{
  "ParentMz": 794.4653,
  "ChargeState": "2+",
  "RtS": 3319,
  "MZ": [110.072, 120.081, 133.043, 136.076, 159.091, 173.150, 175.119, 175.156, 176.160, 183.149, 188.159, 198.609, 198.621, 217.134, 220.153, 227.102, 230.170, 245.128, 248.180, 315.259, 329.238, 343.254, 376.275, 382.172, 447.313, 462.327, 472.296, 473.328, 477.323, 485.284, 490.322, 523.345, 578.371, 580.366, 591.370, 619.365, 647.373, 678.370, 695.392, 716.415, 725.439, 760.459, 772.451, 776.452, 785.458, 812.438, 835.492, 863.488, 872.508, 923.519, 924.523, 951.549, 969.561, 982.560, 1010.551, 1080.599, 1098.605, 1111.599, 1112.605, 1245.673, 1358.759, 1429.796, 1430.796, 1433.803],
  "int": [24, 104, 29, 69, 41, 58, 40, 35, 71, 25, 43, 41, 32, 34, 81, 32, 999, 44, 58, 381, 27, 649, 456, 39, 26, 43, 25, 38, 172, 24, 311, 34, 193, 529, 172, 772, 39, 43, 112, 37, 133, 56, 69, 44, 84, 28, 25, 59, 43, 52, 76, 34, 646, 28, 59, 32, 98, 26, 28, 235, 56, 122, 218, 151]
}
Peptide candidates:
* [TMT6plex]-IFEPFFTTK[TMT6plex] | 85%
* [TMT6plex]-LFEPFFTTK[TMT6plex] | 15%
I/L variants: identical fragment masses.
Mods: a TMT 6/10/11-plex tag on the N-terminus and a TMT 6/10/11-plex tag on K9
Elemental formula: C73[13C]8H120N12[15N]2O18
Calculated monoisotopic mass: 1586.9114 Da
Share of listed intensity explained: 71%
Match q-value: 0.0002
Measured neutral mass: 1586.916 Da
Peak identities (top candidate): 376.275 (y1 +K[TMT6plex]), 477.323 (y2 +T), 578.371 (y3 +T), 725.439 (y4 +F), 872.508 (y5 +F), 969.561 (y6 +P), 485.284 (y6++), 1098.605 (y7 +E), 1245.673 (y8 +F), 343.254 (b1 +[TMT6plex]-I), 490.322 (b2 +F), 619.365 (b3 +E), 716.415 (b4 +P), 863.488 (b5 +F), 1010.551 (b6 +F), 1111.599 (b7 +T), 951.549 (y6-H2O), 1080.599 (y7-H2O), 315.259 (a1), 462.327 (a2), 591.370 (a3), 835.492 (a5), 982.560 (a6), 785.458 (p-H2O++), 217.134 (int(PF-CO)), 227.102 (int(EP)), 245.128 (int(PF)), 120.081 (imm. F), 230.170 (whole tag), 1112.605 (b7 isotope)

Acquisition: The sample was taken from Oceanidesulfovibrio marinus. The sample: run type: fraction series; strain: CS1; material: cells. For digestion, trypsin was used. MS instrument: Q Exactive Plus | fragmentation: HCD.